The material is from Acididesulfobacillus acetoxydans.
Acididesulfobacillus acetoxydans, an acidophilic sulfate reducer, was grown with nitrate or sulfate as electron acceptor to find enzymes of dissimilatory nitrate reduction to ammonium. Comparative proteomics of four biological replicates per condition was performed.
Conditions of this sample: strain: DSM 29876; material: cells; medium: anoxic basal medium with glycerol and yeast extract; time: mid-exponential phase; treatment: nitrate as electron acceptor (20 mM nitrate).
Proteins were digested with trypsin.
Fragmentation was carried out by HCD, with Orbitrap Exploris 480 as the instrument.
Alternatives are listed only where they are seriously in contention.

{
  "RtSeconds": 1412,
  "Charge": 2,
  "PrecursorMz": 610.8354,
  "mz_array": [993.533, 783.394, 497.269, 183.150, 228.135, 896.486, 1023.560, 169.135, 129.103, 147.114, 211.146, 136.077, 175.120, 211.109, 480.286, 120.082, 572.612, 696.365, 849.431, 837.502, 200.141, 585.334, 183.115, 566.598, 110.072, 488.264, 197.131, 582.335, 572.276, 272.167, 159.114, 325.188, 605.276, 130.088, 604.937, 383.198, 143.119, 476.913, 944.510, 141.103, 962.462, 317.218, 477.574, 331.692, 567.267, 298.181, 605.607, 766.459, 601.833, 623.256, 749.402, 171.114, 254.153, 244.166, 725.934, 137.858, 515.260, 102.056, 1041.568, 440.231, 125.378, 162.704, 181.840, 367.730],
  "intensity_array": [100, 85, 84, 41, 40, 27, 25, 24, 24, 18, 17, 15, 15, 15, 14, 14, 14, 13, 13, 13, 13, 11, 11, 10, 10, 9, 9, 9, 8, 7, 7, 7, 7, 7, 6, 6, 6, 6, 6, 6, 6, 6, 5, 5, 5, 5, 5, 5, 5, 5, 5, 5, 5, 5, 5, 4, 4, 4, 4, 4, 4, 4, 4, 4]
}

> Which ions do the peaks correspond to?
y1 at 147.11; y3 at 317.22; y4 at 480.29; y6 at 696.37; y7 at 783.39; y8 at 896.49; y9 at 993.53; y9 2+ at 497.27; b2 at 228.14; b3 at 325.19; y1-H2O at 129.10; y1-NH3 at 130.09; y7-H2O 2+ at 383.20; y8-NH3 2+ at 440.23; y9-H2O 2+ at 488.26; b2-NH3 at 211.11; a2 at 200.14; precursor-H2O 2+ at 601.83; internal-GL-CO at 143.12; internal-GL at 171.11; internal-PL-CO at 183.15; internal-PL at 211.15; internal-PLS at 298.18; E immonium at 102.06; Y immonium at 136.08

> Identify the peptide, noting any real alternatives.
INPLSSEYGLK
Probability correct: 99%

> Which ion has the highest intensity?
m/z: 993.533 | Ion: y9 | Description: the last 9 residues (PLSSEYGLK), charge 1+

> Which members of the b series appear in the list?
b2 and b3.